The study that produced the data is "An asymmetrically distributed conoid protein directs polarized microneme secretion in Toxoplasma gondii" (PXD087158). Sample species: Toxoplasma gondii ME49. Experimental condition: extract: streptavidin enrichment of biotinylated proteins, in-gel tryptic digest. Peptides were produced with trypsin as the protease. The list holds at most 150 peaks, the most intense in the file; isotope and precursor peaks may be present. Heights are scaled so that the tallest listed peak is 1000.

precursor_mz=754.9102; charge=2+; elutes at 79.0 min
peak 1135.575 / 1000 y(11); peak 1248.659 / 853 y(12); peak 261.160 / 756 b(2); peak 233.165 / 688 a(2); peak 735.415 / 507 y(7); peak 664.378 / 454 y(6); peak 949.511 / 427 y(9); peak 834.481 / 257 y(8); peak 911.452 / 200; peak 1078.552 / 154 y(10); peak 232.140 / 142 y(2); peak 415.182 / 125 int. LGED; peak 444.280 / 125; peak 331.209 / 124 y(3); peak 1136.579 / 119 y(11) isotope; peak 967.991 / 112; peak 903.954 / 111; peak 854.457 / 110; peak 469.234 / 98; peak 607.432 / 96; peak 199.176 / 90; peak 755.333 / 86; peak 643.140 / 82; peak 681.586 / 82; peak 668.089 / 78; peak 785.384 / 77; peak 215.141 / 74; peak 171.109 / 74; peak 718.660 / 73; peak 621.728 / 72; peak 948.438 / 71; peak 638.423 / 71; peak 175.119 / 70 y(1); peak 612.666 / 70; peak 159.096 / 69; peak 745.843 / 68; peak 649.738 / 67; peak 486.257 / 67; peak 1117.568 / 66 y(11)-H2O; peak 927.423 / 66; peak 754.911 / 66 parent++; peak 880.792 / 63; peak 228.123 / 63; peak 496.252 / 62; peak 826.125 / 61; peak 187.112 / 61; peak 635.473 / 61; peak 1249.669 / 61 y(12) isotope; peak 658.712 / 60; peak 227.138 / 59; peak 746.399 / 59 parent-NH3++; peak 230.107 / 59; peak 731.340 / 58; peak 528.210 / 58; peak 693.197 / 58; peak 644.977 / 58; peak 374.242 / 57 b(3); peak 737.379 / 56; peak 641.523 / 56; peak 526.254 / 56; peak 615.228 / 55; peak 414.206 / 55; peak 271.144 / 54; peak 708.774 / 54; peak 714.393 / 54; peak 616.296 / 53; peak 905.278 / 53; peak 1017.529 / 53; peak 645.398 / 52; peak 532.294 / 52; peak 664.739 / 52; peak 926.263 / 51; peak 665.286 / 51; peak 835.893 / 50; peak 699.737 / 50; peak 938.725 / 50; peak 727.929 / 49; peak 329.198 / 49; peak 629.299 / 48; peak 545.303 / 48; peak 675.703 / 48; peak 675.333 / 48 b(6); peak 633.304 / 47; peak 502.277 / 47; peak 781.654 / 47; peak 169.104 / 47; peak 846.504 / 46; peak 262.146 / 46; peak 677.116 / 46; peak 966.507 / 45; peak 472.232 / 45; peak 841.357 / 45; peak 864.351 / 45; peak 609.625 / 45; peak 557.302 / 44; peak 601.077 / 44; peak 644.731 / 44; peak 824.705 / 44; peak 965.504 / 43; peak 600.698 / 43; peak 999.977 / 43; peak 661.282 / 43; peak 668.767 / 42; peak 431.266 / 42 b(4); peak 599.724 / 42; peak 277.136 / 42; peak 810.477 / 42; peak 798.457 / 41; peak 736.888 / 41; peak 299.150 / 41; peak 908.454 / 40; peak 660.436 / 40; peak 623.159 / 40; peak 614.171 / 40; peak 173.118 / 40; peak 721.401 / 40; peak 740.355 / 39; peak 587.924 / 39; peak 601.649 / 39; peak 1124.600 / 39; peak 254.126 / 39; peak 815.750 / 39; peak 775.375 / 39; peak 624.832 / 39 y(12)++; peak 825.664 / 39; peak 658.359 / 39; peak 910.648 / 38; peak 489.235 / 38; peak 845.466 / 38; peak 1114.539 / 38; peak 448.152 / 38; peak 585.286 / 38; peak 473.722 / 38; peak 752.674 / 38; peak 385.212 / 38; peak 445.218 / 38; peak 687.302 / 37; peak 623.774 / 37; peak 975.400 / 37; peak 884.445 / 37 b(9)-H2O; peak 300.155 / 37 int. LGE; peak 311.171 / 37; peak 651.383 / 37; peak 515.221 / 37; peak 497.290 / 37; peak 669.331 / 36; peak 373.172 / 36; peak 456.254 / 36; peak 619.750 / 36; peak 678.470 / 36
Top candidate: FLLGEDVAGYLVGR
Confidence: 99%
Also possible: none in contention
PTMs: none
Formula: C70H109N17O20
Theoretical neutral mass: 1507.8035 Da
Mass error: +1.6 ppm
Intensity explained: 48%
Protein: KH domain protein (TGME49_320080, A0A125YV73)